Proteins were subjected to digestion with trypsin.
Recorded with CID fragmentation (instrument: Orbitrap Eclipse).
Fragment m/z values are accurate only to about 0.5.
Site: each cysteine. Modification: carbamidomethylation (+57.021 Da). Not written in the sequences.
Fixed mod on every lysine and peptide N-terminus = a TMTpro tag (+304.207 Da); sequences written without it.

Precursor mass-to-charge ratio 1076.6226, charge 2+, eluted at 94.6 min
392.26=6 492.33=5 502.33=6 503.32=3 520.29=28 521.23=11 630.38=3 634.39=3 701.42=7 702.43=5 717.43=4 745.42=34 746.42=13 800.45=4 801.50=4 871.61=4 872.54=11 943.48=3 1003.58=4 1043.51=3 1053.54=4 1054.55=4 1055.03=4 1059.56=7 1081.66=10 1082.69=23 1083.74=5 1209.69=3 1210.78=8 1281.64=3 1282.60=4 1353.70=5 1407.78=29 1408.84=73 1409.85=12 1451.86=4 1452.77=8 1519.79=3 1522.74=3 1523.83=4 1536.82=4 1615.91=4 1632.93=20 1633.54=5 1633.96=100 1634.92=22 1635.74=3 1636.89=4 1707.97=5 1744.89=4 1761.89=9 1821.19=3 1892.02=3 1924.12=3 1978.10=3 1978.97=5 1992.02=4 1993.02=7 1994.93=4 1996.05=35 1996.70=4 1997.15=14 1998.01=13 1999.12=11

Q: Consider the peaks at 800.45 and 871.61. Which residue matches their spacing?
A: Delta = 71.16; match: alanine (A) (residue mass 71.04).

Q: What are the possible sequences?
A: {"SQPQPTQPLAVALALASR": "99%"}

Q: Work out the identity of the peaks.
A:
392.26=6 [b(1)] 492.33=5 [a(2)] 502.33=6 [b(2)-H2O] 503.32=3 [n/a] 520.29=28 [b(2)] 521.23=11 [b(2) 13C] 630.38=3 [y(6)] 634.39=3 [n/a] 701.42=7 [y(7)] 702.43=5 [n/a] 717.43=4 [a(4)] 745.42=34 [b(4)] 746.42=13 [b(4) 13C] 800.45=4 [y(8)] 801.50=4 [n/a] 871.61=4 [y(9)] 872.54=11 [n/a] 943.48=3 [b(6)] 1003.58=4 [n/a] 1043.51=3 [a(7)] 1053.54=4 [b(7)-H2O] 1054.55=4 [b(7)-NH3] 1055.03=4 [n/a] 1059.56=7 [n/a] 1081.66=10 [y(11)] 1082.69=23 [n/a] 1083.74=5 [n/a] 1209.69=3 [y(12)] 1210.78=8 [n/a] 1281.64=3 [b(9)] 1282.60=4 [n/a] 1353.70=5 [n/a] 1407.78=29 [y(14)] 1408.84=73 [n/a] 1409.85=12 [n/a] 1451.86=4 [b(11)] 1452.77=8 [n/a] 1519.79=3 [n/a] 1522.74=3 [b(12)] 1523.83=4 [n/a] 1536.82=4 [n/a] 1615.91=4 [y(16)-NH3] 1632.93=20 [y(16)] 1633.54=5 [n/a] 1633.96=100 [n/a] 1634.92=22 [n/a] 1635.74=3 [n/a] 1636.89=4 [n/a] 1707.97=5 [n/a] 1744.89=4 [n/a] 1761.89=9 [n/a] 1821.19=3 [n/a] 1892.02=3 [n/a] 1924.12=3 [n/a] 1978.10=3 [b(17)] 1978.97=5 [n/a] 1992.02=4 [n/a] 1993.02=7 [n/a] 1994.93=4 [n/a] 1996.05=35 [n/a] 1996.70=4 [n/a] 1997.15=14 [n/a] 1998.01=13 [n/a] 1999.12=11 [n/a]

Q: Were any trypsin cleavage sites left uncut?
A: Missed cleavages: none.

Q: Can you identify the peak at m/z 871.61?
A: m/z 871.61 is labelled y(9), which refers to the last 9 residues (AVALALASR), charge 1+.